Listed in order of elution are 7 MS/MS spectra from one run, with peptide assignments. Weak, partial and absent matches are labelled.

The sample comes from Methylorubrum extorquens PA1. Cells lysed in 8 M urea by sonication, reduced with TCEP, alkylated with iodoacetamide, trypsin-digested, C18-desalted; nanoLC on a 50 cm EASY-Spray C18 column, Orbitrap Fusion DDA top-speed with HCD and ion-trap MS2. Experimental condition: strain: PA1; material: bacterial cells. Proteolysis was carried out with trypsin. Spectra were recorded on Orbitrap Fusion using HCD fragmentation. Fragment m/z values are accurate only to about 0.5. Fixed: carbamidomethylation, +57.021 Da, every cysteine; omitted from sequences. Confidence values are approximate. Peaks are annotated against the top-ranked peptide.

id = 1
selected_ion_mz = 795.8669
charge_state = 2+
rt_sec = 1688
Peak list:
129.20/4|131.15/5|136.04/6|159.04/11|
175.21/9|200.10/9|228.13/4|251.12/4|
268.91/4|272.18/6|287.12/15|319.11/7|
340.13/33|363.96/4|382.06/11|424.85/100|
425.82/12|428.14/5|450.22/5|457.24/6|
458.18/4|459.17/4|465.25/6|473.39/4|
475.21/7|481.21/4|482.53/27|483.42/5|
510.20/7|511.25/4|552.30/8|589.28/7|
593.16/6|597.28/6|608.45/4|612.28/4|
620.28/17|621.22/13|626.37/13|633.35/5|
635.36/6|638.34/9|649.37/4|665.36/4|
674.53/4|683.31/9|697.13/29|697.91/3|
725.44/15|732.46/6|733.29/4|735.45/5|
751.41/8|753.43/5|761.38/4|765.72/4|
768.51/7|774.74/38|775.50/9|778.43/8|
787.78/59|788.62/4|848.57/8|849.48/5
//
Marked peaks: nothing assigned
Ranking: no confident match

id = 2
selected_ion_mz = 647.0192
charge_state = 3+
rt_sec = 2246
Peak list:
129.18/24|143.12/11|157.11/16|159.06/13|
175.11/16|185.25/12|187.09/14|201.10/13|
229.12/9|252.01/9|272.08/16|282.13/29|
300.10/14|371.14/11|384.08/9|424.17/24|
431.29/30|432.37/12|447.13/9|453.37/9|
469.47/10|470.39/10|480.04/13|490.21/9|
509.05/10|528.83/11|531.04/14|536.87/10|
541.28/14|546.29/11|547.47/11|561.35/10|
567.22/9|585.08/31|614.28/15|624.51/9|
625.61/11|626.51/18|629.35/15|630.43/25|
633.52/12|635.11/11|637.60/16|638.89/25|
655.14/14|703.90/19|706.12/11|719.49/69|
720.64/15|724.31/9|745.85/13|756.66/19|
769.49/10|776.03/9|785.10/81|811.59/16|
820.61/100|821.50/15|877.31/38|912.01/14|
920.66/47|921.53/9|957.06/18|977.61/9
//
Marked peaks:
431.29: y(3)
546.29: y(4)
706.12: y(11)^2
756.66: y(12)^2
785.10: y(13)^2
820.61: y(14)^2
877.31: y(15)^2
585.08: y(15)^3
920.66: y(16)^2
187.09: b(2)
300.10: b(3)
371.14: b(4)
282.13: b(3)-H2O
159.06: a(2)
432.37: y(3) isotope
Ranking:
1. VSLAGTSYRPFDVDKRK, probability 0.95
Precursor error: +1.8 ppm

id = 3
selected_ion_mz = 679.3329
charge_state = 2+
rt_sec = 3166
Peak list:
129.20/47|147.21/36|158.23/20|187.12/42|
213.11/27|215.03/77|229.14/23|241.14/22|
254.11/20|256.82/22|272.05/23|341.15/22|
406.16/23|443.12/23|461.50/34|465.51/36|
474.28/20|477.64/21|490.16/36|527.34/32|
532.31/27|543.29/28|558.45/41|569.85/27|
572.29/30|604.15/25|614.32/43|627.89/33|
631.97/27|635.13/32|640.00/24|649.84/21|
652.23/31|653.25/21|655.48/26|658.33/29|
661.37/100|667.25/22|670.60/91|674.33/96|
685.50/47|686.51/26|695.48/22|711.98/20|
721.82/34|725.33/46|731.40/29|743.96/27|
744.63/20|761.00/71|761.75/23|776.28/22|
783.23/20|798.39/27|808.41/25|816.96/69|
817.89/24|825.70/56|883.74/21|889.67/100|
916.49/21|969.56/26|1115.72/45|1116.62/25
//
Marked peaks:
147.21: y(1)
406.16: y(3)
614.32: y(5)
685.50: y(6)
798.39: y(7)
465.51: y(8)^2
1115.72: y(10)
558.45: y(10)^2
744.63: b(7)
129.20: y(1)-H2O
655.48: b(6)-H2O
532.31: a(5)
670.60: prec-H2O^2
686.51: y(6) isotope
1116.62: y(10) isotope
Ranking:
1. EIGEMIAHAMQK, probability 0.85
2. something unlisted, probability 0.15
Precursor error: -1.3 ppm

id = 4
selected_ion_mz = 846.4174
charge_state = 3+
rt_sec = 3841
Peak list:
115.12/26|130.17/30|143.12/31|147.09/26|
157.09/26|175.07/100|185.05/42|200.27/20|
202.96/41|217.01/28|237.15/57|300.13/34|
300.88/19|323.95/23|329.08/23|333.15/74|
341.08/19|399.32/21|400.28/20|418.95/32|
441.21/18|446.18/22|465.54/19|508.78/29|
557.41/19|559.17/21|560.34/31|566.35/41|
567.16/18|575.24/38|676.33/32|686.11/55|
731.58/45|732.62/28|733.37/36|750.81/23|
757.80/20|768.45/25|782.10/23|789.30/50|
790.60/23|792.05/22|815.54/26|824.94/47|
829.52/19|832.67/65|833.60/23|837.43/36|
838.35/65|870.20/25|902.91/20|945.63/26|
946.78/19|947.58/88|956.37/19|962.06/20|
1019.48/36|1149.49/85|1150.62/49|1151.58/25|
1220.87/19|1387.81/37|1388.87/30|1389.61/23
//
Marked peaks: nothing assigned
Ranking: not identified

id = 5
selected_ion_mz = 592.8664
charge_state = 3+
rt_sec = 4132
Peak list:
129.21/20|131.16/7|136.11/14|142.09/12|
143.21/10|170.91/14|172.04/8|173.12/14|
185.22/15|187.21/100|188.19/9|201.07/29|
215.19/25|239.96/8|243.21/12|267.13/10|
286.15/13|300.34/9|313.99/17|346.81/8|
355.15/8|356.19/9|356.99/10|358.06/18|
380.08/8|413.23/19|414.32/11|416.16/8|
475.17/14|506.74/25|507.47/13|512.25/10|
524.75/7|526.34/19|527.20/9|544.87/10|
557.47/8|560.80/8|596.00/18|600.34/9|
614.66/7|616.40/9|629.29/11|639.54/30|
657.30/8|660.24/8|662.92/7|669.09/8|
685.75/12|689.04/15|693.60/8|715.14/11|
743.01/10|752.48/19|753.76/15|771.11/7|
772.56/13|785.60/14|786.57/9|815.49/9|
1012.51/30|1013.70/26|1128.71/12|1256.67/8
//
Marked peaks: nothing assigned
Ranking: no peptide assigned

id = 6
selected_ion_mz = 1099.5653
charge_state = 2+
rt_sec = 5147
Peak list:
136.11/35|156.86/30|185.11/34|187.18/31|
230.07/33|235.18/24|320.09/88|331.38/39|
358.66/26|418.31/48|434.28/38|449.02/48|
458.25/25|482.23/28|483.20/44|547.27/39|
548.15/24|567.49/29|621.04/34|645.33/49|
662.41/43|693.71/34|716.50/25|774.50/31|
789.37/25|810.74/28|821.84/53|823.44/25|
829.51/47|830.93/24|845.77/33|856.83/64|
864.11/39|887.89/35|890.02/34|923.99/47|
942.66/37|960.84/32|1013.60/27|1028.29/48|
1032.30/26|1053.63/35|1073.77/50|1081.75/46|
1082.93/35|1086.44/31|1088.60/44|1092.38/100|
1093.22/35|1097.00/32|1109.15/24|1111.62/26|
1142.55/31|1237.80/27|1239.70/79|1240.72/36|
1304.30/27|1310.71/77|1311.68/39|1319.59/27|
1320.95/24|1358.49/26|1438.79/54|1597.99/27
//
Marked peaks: nothing assigned
Ranking: unknown

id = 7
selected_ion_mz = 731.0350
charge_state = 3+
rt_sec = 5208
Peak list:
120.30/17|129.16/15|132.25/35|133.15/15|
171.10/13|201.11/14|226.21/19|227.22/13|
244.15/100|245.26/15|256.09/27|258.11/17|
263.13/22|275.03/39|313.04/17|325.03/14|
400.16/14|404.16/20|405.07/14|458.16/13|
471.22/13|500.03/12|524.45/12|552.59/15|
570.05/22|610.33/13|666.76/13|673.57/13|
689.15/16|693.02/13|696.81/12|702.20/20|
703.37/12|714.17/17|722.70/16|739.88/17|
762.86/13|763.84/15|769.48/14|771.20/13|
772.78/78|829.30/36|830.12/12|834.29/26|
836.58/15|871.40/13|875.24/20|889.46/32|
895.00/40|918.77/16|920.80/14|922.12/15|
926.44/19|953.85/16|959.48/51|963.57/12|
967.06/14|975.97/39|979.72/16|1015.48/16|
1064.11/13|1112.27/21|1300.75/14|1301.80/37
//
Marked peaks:
244.15: y(2)
772.78: y(14)^2
829.30: y(15)^2
959.48: y(17)^2
275.03: b(2)
404.16: b(3)
696.81: b(12)^2
226.21: y(2)-H2O
258.11: b(2)-NH3
702.20: b(6)-NH3
120.30: Imm-F
703.37: b(6)-NH3 isotope
Ranking:
1. NCEMIAEIFAGRDDIVIPK, probability 0.85
2. something unlisted, probability 0.15
Precursor error: +0.8 ppm